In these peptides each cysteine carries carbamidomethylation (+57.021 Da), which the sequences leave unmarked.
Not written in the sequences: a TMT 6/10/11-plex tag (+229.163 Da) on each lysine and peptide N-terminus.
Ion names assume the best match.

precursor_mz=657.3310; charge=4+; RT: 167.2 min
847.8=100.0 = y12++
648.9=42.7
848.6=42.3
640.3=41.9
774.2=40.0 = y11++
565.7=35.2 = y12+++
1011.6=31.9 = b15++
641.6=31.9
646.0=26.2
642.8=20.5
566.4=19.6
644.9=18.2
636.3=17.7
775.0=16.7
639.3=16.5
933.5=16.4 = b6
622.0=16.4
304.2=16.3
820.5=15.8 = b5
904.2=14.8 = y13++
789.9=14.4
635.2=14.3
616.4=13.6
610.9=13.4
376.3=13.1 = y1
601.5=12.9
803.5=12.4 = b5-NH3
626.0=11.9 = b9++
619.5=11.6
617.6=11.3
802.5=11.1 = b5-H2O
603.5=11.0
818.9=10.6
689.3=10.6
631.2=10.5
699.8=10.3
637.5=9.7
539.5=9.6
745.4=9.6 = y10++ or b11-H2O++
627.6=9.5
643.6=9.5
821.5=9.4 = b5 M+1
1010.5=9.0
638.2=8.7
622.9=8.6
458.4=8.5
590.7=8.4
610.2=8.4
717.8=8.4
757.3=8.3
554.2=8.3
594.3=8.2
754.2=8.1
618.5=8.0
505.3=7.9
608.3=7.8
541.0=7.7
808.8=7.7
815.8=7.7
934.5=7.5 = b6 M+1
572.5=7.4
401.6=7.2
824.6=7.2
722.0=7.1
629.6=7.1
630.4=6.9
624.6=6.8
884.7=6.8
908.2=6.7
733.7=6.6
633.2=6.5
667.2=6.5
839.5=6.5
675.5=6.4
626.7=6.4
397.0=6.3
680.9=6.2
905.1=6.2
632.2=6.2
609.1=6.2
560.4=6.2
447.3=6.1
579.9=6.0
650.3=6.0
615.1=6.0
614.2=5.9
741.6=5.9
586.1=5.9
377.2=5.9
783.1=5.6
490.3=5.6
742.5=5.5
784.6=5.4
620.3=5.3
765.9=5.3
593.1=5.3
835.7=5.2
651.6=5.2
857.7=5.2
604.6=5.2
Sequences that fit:
* FIQDSIFGLCPHM[Oxidation]TEDNK (confident, 99%)
Calculated monoisotopic mass: 2625.2973 Da; Error: -0.9 ppm; Share of listed intensity explained: 27%; Precursor neutral mass: 2625.295 Da; Order not fixed by the main ion series: F1-S5, G8-L9, C10-E15, D16-N17

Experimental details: Sample origin: Mus musculus. The sample was digested using trypsin. Mass spectrometer Orbitrap Fusion Lumos, fragmentation CID. Fragment m/z values are accurate only to about 0.5.